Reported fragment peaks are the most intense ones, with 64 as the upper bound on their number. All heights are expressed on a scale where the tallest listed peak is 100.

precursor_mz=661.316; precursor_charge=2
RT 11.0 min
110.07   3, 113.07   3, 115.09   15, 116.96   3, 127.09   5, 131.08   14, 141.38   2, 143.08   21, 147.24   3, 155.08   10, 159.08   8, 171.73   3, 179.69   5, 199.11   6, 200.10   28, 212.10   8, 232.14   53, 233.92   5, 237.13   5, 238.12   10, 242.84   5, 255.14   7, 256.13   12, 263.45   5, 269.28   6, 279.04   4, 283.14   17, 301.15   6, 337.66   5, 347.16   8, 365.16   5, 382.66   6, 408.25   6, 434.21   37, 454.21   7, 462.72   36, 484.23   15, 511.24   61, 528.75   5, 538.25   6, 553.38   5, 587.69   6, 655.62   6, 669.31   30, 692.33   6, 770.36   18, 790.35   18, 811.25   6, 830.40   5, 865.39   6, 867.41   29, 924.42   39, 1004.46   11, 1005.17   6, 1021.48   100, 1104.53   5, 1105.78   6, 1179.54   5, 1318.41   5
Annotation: 232.14: y2 | 347.16: y3 | 484.23: y4 | 669.31: y6 | 770.36: y7 | 867.41: y8 | 434.21: y8 2+ | 924.42: y9 | 462.72: y9 2+ | 1021.48: y10 | 511.24: y10 2+ | 1179.54: y12 | 143.08: b2 | 200.10: b3 | 301.15: b4 | 454.21: y9-NH3 2+ | 1004.46: y10-NH3 | 1104.53: y11-H2O | 283.14: b4-H2O | 692.33: b9-H2O | 115.09: a2 | 127.09: int. PG-CO | 131.08: int. GT-CO | 155.08: int. PG | 159.08: int. GT | 199.11: int. TP | 238.12: int. GTP-H2O | 256.13: int. GTP | 110.07: imm(H)
Call: AAGTPGPTGQHDGR (99%)
Monoisotopic mass: 1320.6171 Da | Explained intensity: 79% | Bond coverage: 10 of 13

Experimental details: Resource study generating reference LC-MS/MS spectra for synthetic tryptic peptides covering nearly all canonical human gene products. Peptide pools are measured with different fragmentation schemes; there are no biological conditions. Sample details: run type: standard. Fragmented by HCD. The sample consists of synthetic peptides.